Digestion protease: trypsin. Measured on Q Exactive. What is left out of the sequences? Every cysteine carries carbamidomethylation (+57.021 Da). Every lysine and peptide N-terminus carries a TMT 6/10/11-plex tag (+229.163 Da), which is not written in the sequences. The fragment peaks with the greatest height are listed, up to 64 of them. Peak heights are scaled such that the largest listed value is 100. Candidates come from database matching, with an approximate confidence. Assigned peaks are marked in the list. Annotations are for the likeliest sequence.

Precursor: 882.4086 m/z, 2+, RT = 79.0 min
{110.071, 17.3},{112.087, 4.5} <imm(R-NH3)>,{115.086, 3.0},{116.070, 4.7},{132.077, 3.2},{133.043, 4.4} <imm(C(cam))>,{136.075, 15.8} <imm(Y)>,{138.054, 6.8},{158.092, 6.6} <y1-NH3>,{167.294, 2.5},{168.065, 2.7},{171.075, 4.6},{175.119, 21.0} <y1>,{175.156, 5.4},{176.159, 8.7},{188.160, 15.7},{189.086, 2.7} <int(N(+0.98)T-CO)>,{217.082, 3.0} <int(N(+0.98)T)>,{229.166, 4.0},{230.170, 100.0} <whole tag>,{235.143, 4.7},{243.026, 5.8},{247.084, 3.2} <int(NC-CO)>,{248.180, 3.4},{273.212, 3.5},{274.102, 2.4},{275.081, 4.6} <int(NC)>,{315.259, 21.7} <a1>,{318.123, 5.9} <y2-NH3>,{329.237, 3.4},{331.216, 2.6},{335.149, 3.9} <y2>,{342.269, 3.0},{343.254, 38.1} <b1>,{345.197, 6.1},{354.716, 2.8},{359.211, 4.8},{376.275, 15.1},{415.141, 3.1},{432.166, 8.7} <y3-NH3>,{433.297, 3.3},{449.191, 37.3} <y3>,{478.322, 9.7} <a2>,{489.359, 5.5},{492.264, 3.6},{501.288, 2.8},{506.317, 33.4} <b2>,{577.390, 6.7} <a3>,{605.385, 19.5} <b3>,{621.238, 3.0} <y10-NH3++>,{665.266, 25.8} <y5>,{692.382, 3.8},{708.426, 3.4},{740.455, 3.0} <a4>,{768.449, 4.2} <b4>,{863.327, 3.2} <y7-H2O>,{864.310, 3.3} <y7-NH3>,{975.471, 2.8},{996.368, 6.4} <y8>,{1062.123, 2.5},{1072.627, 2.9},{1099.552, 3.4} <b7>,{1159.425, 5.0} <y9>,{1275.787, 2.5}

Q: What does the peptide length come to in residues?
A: Residue count: 12.

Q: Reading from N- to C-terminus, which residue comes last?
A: Arginine [R].

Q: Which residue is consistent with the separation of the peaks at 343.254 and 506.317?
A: The distance between the peaks is 163.063, which fits the residue mass of tyrosine (Y), 163.063.

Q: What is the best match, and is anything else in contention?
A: {"LYVYN(+0.98)TDTDNCR": "almost certain, 98%"}

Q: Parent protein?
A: Golgi reassembly-stacking protein 2 (GORASP2, Q9H8Y8), residues 163 to 174.

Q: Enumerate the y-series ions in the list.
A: y1, y2, y3, y5, y8 and y9.

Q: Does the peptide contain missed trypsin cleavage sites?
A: None were missed.